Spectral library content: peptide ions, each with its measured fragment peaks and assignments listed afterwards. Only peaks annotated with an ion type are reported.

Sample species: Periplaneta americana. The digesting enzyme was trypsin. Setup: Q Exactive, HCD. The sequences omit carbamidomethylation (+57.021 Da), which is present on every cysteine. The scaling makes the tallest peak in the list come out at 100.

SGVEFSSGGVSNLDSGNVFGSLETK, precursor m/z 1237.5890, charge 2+
120.081 [7] <F immonium> | 129.103 [11] <y1-H2O+> | 130.087 [6] <y1-NH3+> |
147.113 [10] <y1+> | 229.119 [11] <internal-VE> | 230.151 [8] <y2-H2O+> |
244.130 [34] <b3+> | 248.161 [42] <y2+> | 277.118 [7] <internal-EF> |
286.141 [7] <internal-GVE> | 345.176 [7] <a4+> | 355.161 [12] <b4-H2O+> |
359.193 [27] <y3-H2O+> | 373.172 [41] <b4+> | 377.203 [21] <y3+> |
490.288 [26] <y4+> | 492.245 [14] <a5+> | 502.230 [12] <b5-H2O+> |
520.242 [22] <b5+> | 577.322 [26] <y5+> | 589.261 [11] <b6-H2O+> |
607.273 [11] <b6+> | 634.342 [90] <y6+> | 676.291 [6] <b7-H2O+> |
733.317 [9] <b8-H2O+> | 751.327 [7] <b8+> | 763.398 [7] <y7-H2O+> |
781.410 [100] <y7+> | 790.338 [15] <b9-H2O+> | 808.348 [15] <b9+> |
880.479 [25] <y8+> | 889.407 [11] <b10-H2O+> | 907.418 [15] <b10+> |
994.514 [11] <y9+> | 1051.542 [30] <y10+> | 1138.575 [51] <y11+> |
1221.575 [9] <b13+> | 1253.603 [53] <y12+> | 1366.686 [28] <y13+> |
1480.726 [24] <y14+> | 1549.751 [6] <y15-H2O+> | 1550.738 [7] <y15-NH3+> |
1567.764 [67] <y15+> | 1666.836 [12] <y16+> | 1723.862 [14] <y17+> |
1780.871 [22] <y18+> | 1867.917 [17] <y19+> | 1954.934 [16] <y20+>
Estimated confidence: firm, 99%

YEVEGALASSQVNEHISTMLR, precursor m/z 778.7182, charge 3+
101.071 [5] <Q immonium> | 102.055 [7] <E immonium> | 136.076 [58] <Y immonium> |
175.120 [9] <y1+> | 229.119 [8] <internal-EV> | 258.109 [8] <internal-EGA> |
265.119 [64] <a2+> | 293.113 [100] <b2+> | 357.178 [7] <internal-VEGA> |
392.183 [9] <b3+> | 419.244 [6] <y3+> | 607.325 [44] <y5+> |
655.830 [9] <y11-NH3++> | 707.857 [6] <y12++> | 720.401 [26] <y6+> |
742.860 [7] <y13-NH3++> | 751.372 [29] <y13++> | 786.889 [51] <y14++> |
843.430 [21] <y15++> | 857.460 [32] <y7+> | 878.941 [8] <y16++> |
907.456 [33] <y17++> | 971.988 [20] <y18++> | 1100.541 [24] <y9+>
Estimated confidence: firm, 99%